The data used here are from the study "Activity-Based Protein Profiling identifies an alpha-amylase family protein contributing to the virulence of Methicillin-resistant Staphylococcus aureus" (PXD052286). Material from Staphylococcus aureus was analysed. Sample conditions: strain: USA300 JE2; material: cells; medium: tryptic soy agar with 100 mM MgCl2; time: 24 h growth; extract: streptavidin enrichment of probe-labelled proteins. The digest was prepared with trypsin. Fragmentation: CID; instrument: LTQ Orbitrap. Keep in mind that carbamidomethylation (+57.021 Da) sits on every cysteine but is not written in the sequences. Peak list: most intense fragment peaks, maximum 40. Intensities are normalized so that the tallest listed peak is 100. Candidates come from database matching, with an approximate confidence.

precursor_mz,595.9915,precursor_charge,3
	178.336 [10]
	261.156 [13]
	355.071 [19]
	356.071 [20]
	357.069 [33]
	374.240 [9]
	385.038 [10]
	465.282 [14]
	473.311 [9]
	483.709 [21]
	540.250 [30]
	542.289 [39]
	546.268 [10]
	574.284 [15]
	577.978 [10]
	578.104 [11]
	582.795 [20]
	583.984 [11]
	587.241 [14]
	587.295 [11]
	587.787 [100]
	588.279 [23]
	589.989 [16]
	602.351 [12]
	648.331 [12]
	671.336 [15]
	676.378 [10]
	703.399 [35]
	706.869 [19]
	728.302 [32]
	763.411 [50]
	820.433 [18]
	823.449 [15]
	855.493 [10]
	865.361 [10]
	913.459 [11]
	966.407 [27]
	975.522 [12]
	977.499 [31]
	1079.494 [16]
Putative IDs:
#1 KAQEDVLEGLTEVLNK [high, 99%]
Chemical formula: C77H132N20O28
Precursor error: +0.4 ppm
Explained intensity: 34%
Backbone bonds with an ion: 8 of 15
Observed mass: 1784.953 Da
Interpreted peaks:
261.156 → y2 +NK
374.240 → y3 +L
473.311 → y4 +V
602.351 → y5 +E
703.399 → y6 +T
671.336 → b6
913.459 → b8 +LE
542.289 → b10²⁺ +GL
706.869 → b13²⁺ +TEV
763.411 → b14²⁺ +L
820.433 → b15²⁺ +N
855.493 → y8-H2O
648.331 → b12-H2O²⁺
589.989 → precursor-H2O³⁺